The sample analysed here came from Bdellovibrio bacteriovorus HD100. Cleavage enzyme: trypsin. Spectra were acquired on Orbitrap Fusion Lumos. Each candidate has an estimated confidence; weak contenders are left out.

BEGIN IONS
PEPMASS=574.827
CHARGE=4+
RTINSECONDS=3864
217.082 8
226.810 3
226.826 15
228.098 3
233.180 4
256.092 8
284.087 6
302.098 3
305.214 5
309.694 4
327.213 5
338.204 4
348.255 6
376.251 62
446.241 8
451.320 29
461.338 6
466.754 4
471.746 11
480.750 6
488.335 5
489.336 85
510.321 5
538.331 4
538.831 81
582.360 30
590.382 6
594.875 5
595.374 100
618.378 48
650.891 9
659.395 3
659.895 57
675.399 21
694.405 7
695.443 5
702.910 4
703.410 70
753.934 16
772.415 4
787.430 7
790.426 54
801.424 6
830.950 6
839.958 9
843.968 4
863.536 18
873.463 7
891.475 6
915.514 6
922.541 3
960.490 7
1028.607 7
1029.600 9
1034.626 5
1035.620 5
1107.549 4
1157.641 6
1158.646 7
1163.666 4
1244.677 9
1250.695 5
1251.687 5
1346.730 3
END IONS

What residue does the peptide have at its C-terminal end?
Lysine (K).

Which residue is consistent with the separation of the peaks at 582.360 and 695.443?
A difference of 113.083 is observed; it matches leucine or isoleucine (L/I), residue mass 113.084.

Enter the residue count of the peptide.
Number of residues: 16.

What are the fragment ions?
- y1, 451.32
- y2, 582.36
- y3, 695.44
- y5, 863.54
- y6^2, 510.32
- y7^2, 538.83
- y8^2, 595.37
- y9^2, 659.90
- y10^2, 703.41
- y11^2, 753.93
- y13^2, 839.96
- b1, 376.25
- b2, 489.34
- b3, 618.38
- b4, 675.40
- b5, 790.43
- b6, 891.48
- b8, 1107.55
- b13^2, 801.42
- y9-18^2, 650.89
- y10-18^2, 694.41
- y13-18^2, 830.95
- b5-18, 772.42
- b6-18, 873.46
- b7-18, 960.49
- a1, 348.26
- a2, 461.34
- a3, 590.38
- int(DT), 217.08
- int(EGD-18), 284.09
- int(EGD), 302.10
- int(IGR), 327.21
- tag ion, 305.21

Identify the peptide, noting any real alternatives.
(tmtpro)-ALEGDTSEIGRPAIMK(tmtpro)
Confidence: 99%

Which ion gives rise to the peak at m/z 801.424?
m/z 801.424 is labelled b13^2, which refers to the first 13 residues (ALEGDTSEIGRPA), charge 2+.

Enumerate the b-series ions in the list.
b1, b2, b3, b4, b5, b6, b8 and b13.